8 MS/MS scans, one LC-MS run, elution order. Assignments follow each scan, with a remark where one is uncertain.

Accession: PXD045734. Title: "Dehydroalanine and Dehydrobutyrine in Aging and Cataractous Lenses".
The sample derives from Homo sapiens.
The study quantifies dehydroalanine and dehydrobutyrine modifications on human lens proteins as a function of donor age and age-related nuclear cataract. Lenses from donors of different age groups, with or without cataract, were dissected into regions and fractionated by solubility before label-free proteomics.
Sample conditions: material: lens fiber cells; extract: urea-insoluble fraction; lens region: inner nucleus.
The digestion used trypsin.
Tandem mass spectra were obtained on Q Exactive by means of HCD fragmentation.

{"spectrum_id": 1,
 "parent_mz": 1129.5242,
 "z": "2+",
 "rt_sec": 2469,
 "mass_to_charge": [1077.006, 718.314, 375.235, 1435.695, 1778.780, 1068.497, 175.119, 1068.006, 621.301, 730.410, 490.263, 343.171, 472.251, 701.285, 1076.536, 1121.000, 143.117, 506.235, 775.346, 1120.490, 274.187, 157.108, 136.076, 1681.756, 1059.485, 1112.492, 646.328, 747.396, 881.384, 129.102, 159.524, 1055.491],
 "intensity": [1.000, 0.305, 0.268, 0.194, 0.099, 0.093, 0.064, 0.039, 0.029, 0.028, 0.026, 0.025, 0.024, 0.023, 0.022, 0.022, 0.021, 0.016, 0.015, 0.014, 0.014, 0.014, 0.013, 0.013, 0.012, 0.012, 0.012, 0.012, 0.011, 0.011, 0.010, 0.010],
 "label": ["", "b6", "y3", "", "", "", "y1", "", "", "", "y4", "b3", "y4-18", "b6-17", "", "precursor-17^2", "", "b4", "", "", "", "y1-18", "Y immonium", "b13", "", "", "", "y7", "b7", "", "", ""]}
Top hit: RGEYPDYQQWM[Carbamidomethyl]GLSDSIR - likely, 70%

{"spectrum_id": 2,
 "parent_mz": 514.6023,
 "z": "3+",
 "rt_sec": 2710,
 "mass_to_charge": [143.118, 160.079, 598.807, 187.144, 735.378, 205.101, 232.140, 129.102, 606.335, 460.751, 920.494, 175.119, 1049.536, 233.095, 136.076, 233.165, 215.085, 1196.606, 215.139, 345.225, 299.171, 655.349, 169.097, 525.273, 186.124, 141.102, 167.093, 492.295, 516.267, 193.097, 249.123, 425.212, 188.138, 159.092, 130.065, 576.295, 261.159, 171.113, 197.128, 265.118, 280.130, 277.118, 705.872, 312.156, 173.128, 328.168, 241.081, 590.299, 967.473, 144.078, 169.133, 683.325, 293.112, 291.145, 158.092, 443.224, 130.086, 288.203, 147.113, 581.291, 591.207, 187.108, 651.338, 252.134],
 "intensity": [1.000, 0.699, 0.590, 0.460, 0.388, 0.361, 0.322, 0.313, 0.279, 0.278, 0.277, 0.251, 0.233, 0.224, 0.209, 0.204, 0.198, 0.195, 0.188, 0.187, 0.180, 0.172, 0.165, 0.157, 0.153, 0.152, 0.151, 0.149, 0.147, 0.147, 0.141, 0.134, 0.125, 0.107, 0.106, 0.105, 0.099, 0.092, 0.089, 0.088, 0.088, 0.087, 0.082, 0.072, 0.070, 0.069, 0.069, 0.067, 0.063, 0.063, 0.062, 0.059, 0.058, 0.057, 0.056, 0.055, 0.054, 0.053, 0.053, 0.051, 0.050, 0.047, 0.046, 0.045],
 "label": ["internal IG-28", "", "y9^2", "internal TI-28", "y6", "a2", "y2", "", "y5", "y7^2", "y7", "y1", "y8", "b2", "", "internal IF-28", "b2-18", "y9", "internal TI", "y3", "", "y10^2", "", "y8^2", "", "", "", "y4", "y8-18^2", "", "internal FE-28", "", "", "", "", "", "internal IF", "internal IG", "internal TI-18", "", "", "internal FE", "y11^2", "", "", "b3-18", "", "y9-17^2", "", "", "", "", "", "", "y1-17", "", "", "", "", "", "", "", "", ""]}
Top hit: MTIFEK[Carbamidomethyl]ENFIGR - very likely, 90%
PTMs: carbamidomethylation on K6 | Molecular formula: C69H108N18O20S | Error: +9.2 ppm | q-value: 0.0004

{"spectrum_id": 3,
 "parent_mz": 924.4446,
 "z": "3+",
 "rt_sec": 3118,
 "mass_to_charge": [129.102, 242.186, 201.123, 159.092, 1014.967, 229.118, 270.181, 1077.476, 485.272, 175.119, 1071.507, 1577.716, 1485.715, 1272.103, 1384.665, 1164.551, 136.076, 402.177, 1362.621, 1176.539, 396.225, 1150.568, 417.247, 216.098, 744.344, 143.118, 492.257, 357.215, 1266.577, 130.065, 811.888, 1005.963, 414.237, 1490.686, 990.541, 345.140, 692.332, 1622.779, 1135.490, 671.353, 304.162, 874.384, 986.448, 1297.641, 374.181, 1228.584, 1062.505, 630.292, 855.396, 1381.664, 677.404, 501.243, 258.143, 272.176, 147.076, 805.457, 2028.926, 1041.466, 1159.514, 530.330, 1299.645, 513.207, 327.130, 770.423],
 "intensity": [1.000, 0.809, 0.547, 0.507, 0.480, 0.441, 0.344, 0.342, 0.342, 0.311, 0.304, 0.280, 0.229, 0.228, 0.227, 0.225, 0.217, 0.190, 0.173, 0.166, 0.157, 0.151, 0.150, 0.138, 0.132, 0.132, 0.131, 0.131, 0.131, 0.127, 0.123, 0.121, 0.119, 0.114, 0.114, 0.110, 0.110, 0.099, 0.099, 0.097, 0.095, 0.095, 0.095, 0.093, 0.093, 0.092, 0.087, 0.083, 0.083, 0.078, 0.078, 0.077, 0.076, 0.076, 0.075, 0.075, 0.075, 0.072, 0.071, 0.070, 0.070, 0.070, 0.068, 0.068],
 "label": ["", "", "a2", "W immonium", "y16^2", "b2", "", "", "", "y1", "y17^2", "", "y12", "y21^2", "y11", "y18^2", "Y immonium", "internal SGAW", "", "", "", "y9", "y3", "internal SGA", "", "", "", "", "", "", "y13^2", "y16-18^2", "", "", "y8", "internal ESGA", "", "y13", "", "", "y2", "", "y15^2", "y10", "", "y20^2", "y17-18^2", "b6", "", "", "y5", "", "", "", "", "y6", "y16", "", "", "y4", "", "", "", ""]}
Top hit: VESGAWIGYE[Carbamidomethyl]HTSFC[Carbamidomethyl]GQQFILER - likely, 70%

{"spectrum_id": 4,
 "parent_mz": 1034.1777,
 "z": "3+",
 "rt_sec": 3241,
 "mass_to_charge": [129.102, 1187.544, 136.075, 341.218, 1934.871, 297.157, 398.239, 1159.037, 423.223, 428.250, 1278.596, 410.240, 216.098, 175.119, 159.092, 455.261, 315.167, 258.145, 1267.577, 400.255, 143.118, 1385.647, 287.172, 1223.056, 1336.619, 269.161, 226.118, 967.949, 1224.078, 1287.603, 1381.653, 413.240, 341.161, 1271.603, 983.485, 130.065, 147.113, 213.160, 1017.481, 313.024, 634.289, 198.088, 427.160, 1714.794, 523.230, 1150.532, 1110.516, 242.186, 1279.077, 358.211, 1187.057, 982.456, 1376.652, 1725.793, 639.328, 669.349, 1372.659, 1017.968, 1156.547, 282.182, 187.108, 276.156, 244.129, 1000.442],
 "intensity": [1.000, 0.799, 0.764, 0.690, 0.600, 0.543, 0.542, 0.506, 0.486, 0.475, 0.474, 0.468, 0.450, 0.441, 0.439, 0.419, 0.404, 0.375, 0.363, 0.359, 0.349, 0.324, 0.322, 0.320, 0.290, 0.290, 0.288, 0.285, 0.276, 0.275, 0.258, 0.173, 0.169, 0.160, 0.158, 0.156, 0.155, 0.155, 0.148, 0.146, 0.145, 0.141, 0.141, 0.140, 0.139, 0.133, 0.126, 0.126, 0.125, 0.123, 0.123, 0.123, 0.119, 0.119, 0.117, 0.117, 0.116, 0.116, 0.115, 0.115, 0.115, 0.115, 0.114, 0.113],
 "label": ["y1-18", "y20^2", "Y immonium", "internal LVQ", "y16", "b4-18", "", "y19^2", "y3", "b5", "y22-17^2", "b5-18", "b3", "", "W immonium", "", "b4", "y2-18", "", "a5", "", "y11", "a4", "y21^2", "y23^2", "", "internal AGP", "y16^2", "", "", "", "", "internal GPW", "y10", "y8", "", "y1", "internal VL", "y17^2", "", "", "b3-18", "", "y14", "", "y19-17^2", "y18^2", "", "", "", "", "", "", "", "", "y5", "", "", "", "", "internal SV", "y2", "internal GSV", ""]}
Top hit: AGSVLVQAGPWVGYEQ[Deamidated]ANC[Carbamidomethyl]KGEQFVFEK isolated at M+1 - very likely, 90%
PTMs: deamidation on Q16 and carbamidomethylation on C19 | Molecular formula: C140H207N35O43S

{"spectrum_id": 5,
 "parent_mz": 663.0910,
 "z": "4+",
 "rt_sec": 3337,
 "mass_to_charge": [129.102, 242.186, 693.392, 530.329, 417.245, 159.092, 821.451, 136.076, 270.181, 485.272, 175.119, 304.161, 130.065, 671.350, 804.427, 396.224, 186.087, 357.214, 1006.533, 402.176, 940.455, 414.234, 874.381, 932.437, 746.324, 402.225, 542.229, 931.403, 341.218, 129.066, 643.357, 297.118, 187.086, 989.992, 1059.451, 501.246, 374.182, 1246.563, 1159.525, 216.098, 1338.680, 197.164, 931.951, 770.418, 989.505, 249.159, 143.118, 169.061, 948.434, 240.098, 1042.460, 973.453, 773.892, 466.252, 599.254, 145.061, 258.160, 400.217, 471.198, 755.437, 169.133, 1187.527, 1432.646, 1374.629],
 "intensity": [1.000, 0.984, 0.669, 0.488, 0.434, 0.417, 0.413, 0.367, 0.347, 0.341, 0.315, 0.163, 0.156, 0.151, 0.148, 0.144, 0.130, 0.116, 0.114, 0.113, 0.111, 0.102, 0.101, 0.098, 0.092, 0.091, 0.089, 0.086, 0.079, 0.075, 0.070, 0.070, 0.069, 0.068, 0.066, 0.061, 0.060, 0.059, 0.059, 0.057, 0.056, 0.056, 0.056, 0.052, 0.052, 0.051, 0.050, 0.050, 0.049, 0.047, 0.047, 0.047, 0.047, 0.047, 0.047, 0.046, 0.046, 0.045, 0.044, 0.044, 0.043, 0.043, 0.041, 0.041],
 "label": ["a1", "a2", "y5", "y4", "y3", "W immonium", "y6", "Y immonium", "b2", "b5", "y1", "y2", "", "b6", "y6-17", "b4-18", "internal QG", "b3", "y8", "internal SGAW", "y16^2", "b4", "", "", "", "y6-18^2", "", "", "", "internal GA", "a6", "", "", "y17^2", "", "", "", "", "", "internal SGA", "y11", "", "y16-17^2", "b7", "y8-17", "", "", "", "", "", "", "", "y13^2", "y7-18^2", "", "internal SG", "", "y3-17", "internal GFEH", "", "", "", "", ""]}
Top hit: [Carbamidomethyl]-VLSGAWVGFEHAGFQGQQYILER - likely, 75%

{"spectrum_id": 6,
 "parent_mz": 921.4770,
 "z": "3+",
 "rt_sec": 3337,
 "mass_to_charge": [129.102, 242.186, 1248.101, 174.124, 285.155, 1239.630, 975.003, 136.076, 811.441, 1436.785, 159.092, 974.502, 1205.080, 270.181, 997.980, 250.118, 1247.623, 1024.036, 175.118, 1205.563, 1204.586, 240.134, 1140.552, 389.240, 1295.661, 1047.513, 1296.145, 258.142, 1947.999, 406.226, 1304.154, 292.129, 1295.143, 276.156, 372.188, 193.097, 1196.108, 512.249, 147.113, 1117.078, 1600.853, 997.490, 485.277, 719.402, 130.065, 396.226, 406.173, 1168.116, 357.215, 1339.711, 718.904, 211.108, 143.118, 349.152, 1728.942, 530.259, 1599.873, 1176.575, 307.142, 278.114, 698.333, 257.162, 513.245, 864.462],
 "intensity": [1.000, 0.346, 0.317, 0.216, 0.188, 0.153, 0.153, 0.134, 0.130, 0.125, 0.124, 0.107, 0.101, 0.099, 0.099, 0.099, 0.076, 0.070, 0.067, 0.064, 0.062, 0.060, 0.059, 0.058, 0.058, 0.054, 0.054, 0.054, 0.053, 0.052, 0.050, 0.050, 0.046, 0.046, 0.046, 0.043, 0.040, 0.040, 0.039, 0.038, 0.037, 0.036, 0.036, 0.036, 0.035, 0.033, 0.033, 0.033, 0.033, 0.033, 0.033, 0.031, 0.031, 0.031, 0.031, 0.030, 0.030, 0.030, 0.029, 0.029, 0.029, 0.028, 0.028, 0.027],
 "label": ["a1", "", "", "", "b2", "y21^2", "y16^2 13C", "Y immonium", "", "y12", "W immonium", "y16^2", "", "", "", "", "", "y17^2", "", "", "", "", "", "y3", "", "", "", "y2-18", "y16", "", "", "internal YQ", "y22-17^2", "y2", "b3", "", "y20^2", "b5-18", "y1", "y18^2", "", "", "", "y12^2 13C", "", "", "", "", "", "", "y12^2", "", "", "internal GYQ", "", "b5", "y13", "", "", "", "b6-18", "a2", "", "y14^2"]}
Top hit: [Carbamidomethyl]-VQSGTWVGYQYPGYRGLQYLLEK - likely, 70%

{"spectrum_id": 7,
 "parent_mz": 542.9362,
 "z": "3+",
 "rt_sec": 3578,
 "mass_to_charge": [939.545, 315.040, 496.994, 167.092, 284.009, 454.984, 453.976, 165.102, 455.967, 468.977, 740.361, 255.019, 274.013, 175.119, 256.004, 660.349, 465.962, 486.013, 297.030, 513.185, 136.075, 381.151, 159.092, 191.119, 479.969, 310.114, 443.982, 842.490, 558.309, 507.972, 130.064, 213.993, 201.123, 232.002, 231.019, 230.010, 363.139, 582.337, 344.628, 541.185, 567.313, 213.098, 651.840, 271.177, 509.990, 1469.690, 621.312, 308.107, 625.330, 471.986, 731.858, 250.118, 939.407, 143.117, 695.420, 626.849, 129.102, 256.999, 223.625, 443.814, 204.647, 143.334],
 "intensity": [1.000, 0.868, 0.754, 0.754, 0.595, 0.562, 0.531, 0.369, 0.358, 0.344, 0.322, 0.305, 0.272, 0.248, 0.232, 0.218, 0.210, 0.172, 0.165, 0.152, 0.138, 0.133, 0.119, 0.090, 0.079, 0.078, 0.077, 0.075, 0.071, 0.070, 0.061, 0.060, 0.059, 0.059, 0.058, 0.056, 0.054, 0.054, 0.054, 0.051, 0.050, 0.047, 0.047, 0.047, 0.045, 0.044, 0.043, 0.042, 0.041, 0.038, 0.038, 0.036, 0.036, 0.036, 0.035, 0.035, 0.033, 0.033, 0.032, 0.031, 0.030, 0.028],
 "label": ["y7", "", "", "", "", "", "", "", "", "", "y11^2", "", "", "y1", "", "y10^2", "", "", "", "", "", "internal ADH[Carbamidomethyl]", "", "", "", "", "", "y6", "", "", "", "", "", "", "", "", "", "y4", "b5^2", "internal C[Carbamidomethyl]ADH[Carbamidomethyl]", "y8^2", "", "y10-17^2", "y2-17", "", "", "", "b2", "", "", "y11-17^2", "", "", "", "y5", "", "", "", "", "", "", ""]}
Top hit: FC[Carbamidomethyl]ADH[Carbamidomethyl]PFLFFIR - likely, 75%

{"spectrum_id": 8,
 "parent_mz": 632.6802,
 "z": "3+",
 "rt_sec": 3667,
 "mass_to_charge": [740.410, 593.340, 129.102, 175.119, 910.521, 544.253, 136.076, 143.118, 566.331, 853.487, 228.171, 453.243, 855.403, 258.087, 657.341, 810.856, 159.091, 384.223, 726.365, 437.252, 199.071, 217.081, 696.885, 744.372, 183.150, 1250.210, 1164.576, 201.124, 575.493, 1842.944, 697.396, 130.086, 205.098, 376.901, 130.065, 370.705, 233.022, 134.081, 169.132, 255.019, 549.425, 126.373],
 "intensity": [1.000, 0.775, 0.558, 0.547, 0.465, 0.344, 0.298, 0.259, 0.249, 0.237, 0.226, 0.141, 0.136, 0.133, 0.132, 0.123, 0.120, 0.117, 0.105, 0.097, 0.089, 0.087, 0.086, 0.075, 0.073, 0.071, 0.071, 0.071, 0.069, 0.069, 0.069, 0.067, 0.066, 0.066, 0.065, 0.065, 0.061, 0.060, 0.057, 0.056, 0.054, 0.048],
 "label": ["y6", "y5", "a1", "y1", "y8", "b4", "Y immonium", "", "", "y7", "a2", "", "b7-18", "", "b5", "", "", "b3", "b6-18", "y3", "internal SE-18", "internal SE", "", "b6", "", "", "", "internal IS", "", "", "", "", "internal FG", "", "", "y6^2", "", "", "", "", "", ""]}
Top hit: [Carbamidomethyl]-VVQC[Carbamidomethyl]ISELGIFGVYVR - likely, 70%